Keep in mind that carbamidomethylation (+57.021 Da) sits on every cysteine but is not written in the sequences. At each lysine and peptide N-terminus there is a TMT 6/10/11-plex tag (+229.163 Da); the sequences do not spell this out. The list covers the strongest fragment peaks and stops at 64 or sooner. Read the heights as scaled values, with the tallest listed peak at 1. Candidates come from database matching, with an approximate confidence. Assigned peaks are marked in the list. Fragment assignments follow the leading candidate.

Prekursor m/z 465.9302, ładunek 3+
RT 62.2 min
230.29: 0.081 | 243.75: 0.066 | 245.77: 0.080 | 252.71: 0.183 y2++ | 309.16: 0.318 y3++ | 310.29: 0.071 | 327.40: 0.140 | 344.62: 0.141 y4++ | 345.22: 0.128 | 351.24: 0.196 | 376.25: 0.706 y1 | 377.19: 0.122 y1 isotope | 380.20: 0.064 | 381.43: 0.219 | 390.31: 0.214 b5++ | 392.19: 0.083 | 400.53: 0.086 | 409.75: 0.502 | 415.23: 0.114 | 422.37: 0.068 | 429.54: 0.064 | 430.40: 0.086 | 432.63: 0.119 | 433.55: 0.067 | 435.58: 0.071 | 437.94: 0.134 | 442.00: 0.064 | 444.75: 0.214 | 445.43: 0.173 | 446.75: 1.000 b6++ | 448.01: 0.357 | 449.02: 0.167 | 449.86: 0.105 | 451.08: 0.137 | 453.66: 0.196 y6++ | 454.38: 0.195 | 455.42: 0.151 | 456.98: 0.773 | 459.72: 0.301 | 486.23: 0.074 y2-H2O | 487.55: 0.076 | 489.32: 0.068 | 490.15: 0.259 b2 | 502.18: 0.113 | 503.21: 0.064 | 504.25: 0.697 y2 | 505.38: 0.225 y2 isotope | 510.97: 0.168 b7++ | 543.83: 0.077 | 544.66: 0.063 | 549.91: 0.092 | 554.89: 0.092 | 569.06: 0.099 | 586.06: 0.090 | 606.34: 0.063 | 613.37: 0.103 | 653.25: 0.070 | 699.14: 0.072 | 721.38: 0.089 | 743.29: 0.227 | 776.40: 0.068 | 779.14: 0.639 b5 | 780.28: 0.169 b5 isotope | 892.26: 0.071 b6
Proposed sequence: MEMSALQK [99%]
Molecular formula: C54[13C]8H108N12[15N]2O17S2
Share of listed intensity explained: 44%
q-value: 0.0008
From protein: Chromodomain-helicase-DNA-binding protein 1 (CHD1, O14646)
Position in protein: 716-723
Neutral mass: 1394.769 Da

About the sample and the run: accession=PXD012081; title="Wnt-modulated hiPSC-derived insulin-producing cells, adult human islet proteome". Biological source: Homo sapiens. Conditions of this sample: run type: fraction series; material: hiPSC-derived pancreatic endocrine cells and adult pancreatic islets (mixed in TMT pool); extract: basic pH reversed-phase peptide fraction. The peptides come from proteins digested with trypsin. Which instrument and fragmentation? Orbitrap Fusion and CID. Fragment masses are of low resolution, good to about 0.5 m/z.